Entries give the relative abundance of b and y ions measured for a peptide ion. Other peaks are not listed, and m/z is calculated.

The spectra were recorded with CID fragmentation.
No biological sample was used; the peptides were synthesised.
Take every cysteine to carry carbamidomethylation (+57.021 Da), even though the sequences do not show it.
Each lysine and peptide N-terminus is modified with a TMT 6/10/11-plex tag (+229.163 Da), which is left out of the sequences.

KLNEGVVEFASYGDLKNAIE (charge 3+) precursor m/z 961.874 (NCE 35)
458.787 2 y6 2+
472.302 7 b4 2+
500.813 7 b5 2+
550.347 17 b6 2+
587.428 5 b1
599.882 19 b7 2+
664.403 79 b8 2+
669.859 2 y10 2+
700.512 7 b2
705.377 5 y11 2+
737.937 74 b9 2+
773.456 100 b10 2+
803.482 29 y5
814.555 33 b3
816.972 55 b11 2+
898.503 17 b12 2+
916.567 14 y6
927.014 12 b13 2+
943.598 2 b4
984.528 43 b14 2+
1031.593 12 y7
1035.533 7 y17 2+
1041.070 19 b15 2+
1088.615 48 y8
1099.688 10 b6
1198.756 7 b7
1219.699 31 b16 2+
1251.678 17 y9
1276.720 7 b17 2+
1312.239 12 b18 2+
1327.799 7 b8
1338.710 21 y10
1409.747 12 y11
1474.867 2 b9
1545.904 5 b10
1556.816 5 y12
1685.858 2 y13

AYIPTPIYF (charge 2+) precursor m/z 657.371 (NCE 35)
329.150 43 y2
464.271 13 b2
539.286 70 y4
577.355 80 b3
640.334 3 y5
737.387 50 y6
775.455 93 b5
985.592 100 b7
1148.655 3 b8

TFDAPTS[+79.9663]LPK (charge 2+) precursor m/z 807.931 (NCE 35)
376.276 26 y1
473.328 47 y2
478.286 11 b2
586.413 32 y3
593.313 100 b3
642.826 4 y9 2+
664.350 28 b4
753.411 10 y4
761.403 5 b5
854.459 5 y5
862.451 6 b6
951.511 10 y6
1022.548 37 y7
1029.449 2 b7
1137.575 5 y8
1142.533 4 b8
1239.586 2 b9

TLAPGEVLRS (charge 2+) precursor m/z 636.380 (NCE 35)
262.151 2 y2
331.218 26 b1
375.235 2 y3
379.214 1 y7 2+
444.302 41 b2
471.274 5 y9 2+
474.303 49 y4
515.339 97 b3
583.858 100 b9 2+
612.392 8 b4
660.367 4 y6
669.413 5 b5
757.420 88 y7
798.456 71 b6
828.457 41 y8
897.524 35 b7
941.541 36 y9
1010.608 15 b8

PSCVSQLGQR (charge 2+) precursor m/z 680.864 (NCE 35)
303.178 6 y2
327.223 3 b1
344.690 3 y6 2+
360.199 23 y3
414.255 14 b2
473.283 29 y4
474.240 6 y8 2+
517.756 6 y9 2+
574.286 51 b3
601.342 17 y5
673.354 34 b4
688.374 31 y6
760.386 34 b5
787.442 26 y7
888.445 97 b6
947.473 31 y8
1001.529 100 b7
1034.505 29 y9
1058.550 29 b8
1186.609 51 b9

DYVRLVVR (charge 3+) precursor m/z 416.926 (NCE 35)
175.119 17 y1
274.187 9 y2
321.724 3 y5 2+
345.197 52 b1
371.258 3 y6 2+
373.256 17 y3
382.219 23 b4 2+
438.761 9 b5 2+
452.790 100 y7 2+
486.340 31 y4
488.295 33 b6 2+
508.260 24 b2
537.829 33 b7 2+
607.329 10 b3

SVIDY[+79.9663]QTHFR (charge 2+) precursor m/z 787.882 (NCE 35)
317.202 13 b1
322.187 9 y2
344.680 2 y5 2+
416.271 22 b2
459.246 11 y3
529.355 13 b3
560.294 9 y4
627.292 7 b8 2+
629.784 3 y9 2+
644.382 100 b4
688.353 8 y5
700.826 12 b9 2+
887.411 5 b5
931.382 77 y6
1015.470 9 b6
1046.409 15 y7
1116.518 3 b7
1159.493 23 y8
1253.577 6 b8
1258.562 8 y9
1400.645 10 b9

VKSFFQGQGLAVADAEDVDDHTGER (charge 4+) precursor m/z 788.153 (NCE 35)
300.148 5 y5 2+
329.239 1 b1
343.752 2 b2 2+
348.484 4 y9 3+
357.662 8 y6 2+
361.183 7 y3
387.268 4 b3 2+
415.175 5 y7 2+
460.802 14 b4 2+
462.231 18 y4
464.710 12 y8 2+
522.223 13 y9 2+
534.336 12 b5 2+
586.744 6 y10 2+
598.366 27 b6 2+
599.290 34 y5
622.263 27 y11 2+
626.876 12 b7 2+
633.289 1 y18 3+
679.776 10 y12 2+
686.497 2 b2
690.906 29 b8 2+
694.982 4 y20 3+
714.317 19 y6
715.295 22 y13 2+
719.416 77 b9 2+
764.829 10 y14 2+
773.529 12 b3
775.958 49 b10 2+
800.348 4 y15 2+
811.477 100 b11 2+
822.039 1 y23 3+
829.344 51 y7
856.890 2 y16 2+
861.011 83 b12 2+
885.400 8 y17 2+
896.530 40 b13 2+
920.597 4 b4
928.412 24 y8
930.476 16 b22 3+
941.125 5 y24 3+
949.430 4 y18 2+
954.043 69 b14 2+
977.940 7 y19 2+
989.562 12 b15 2+
992.498 23 b24 3+
1041.970 2 y20 2+
1043.439 34 y9
1054.083 13 b16 2+
1067.665 4 b5
1111.597 43 b17 2+
1115.504 4 y21 2+
1161.131 6 b18 2+
1172.481 22 y10
1195.724 2 b6
1218.644 18 b19 2+
1243.519 11 y11
1276.158 7 b20 2+
1358.546 16 y12
1411.183 2 y24 2+
1429.583 13 y13
1528.651 2 y14